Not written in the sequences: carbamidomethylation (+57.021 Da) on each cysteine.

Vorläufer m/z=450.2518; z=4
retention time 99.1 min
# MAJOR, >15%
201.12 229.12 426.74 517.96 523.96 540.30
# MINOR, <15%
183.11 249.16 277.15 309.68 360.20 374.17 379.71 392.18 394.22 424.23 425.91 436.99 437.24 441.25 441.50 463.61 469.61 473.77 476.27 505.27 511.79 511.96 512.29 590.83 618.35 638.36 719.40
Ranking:
- DLYILTGAVPSEHRVK (99%)
Formula: C81H132N22O24
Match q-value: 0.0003
From protein: Endonuclease domain-containing 1 protein (Endod1, Q8C522)
Organism: Mus musculus
Observed mass: 1796.978 Da
Residues whose order the peaks leave open: D1-L2, P10-K16
Fragment assignments:
| m/z | ion |
|---|---|
| 201.12 | a2 |
| 540.30 | y10(2+) |
| 229.12 | b2 |
| 523.96 | y14(3+) |
| 426.74 | y7(2+) |
| 590.83 | y11(2+) |
| 394.22 | y11(3+) |
| 638.36 | y12-H2O(2+) |
| 618.35 | b5 |
| 505.27 | b4 |
| 476.27 | y8(2+) |
| 512.29 | y9(2+) 13C |
| 511.79 | y9(2+) |
| 719.40 | b6 |
| 392.18 | b3 |
| 277.15 | int LY |
| 249.16 | int LY-CO |
| 469.61 | y13(3+) |
| 374.17 | b3-H2O |

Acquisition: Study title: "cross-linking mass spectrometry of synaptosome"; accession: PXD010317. The sample is from Mus musculus. The sample: run type: fraction series; strain: C57BL/6; material: hippocampus; extract: synaptosome fraction; treatment: DSSO cross-linking; fraction: SCX fraction 18. The digesting enzyme was trypsin. MS/MS on LTQ Orbitrap Elite, fragmentation by CID.